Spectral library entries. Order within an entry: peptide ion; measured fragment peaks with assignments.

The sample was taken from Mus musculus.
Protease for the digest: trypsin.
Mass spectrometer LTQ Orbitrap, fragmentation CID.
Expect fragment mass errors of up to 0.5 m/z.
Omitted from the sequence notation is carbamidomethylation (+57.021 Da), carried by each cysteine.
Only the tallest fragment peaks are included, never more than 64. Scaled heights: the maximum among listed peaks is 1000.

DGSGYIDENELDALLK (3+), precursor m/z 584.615
(373.65,204) (y3)
(441.57,200)
(444.43,346) (y4)
(453.41,225)
(458.55,490) (y8^2)
(473.51,201)
(480.65,373)
(488.35,290)
(500.94,292)
(505.36,228)
(508.40,236)
(518.09,482)
(524.00,504)
(524.87,951)
(530.80,223)
(541.10,562) (b10^2)
(556.36,200)
(557.40,820)
(559.48,976) (y5)
(560.61,279) (y5 13C)
(565.13,244)
(566.36,757)
(567.43,777)
(571.76,438)
(572.89,728)
(573.79,308)
(575.05,1000)
(576.36,565)
(577.99,192)
(593.32,299) (b6)
(595.49,690)
(601.39,214)
(607.55,235)
(626.53,197)
(629.13,392)
(637.28,652) (y11^2)
(638.07,585)
(642.11,201)
(653.77,212)
(668.21,249)
(672.66,873) (y6)
(673.72,608)
(674.85,196)
(678.31,203)
(681.11,268)
(691.44,353)
(692.95,374)
(698.98,495)
(706.90,226)
(707.93,255)
(708.69,512) (b7)
(710.94,193)
(717.88,210)
(730.56,236)
(734.68,188)
(738.51,220)
(747.66,781)
(762.15,356)
(770.34,229)
(785.91,208)
(790.96,276)
(802.62,260)
(838.51,193)
(912.65,191)
Est. probability: 99%

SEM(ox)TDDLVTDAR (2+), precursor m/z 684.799
(246.20,206) (y2)
(361.37,122) (y3)
(462.33,732) (y4)
(463.36,144) (y4 13C)
(556.31,467)
(557.29,115)
(561.31,501) (y5)
(562.24,190)
(563.26,60)
(567.93,351)
(568.91,140)
(571.25,81)
(576.95,873) (y10^2)
(578.04,222)
(580.16,148) (b5)
(585.34,82)
(617.69,100)
(626.58,55)
(632.34,59) (y11-H2O^2)
(640.54,118)
(641.43,89)
(642.46,87)
(648.79,119)
(649.64,251)
(650.39,63)
(652.89,198)
(657.80,118)
(658.65,110)
(662.04,61)
(663.41,92)
(666.49,530)
(667.51,551)
(668.43,276)
(669.41,131)
(670.18,117)
(671.29,62)
(672.32,55)
(673.39,124)
(674.51,462) (y6)
(675.77,1000) (precursor-H2O^2)
(676.51,607)
(677.44,55)
(789.51,197) (y7)
(790.43,210) (b7-H2O)
(791.44,64) (b7-H2O 13C)
(808.47,155) (b7)
(809.48,91) (b7 13C)
(829.42,58)
(851.47,65)
(889.50,214) (b8-H2O)
(890.44,119) (b8-H2O 13C)
(904.60,211) (y8)
(905.56,99) (y8 13C)
(906.76,72)
(907.47,355) (b8)
(908.47,205) (b8 13C)
(1005.55,278) (y9)
(1006.53,193) (y9 13C)
(1007.67,68)
(1008.49,104) (b9)
(1123.55,86) (b10)
(1124.56,56) (b10 13C)
(1152.71,106) (y10)
(1153.50,67)
Est. probability: 99%

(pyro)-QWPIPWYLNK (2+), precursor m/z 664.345
(395.29,169) (b3)
(480.31,140) (a4)
(507.42,32)
(508.29,271) (b4)
(509.32,35) (b4 13C)
(515.83,142) (y8^2)
(516.43,35)
(535.37,38)
(537.34,59) (y4)
(541.37,39)
(549.51,39)
(567.19,33)
(568.34,41)
(578.07,32)
(586.16,37)
(601.24,36)
(602.46,47)
(605.25,28)
(609.54,40)
(623.18,43)
(625.09,36)
(628.14,48)
(632.48,37)
(642.56,36)
(645.46,71)
(646.46,123)
(647.53,58)
(648.86,42)
(650.25,42)
(651.88,61)
(652.83,31)
(654.81,95)
(655.66,37)
(685.82,32)
(708.34,30)
(721.05,38)
(730.68,45)
(731.86,73)
(736.74,70)
(741.54,32)
(745.69,47)
(751.47,31)
(777.28,34)
(781.49,32)
(786.54,33)
(791.58,34) (b6)
(792.55,59)
(797.55,69)
(798.43,42)
(820.53,1000) (y6)
(821.58,161) (y6 13C)
(822.66,56)
(831.15,29)
(834.25,40)
(838.30,32)
(839.09,38)
(850.88,35)
(861.62,39)
(875.84,36)
(907.69,41)
(910.55,35)
(914.25,28)
(932.09,29)
(956.58,29)
Est. probability: 90%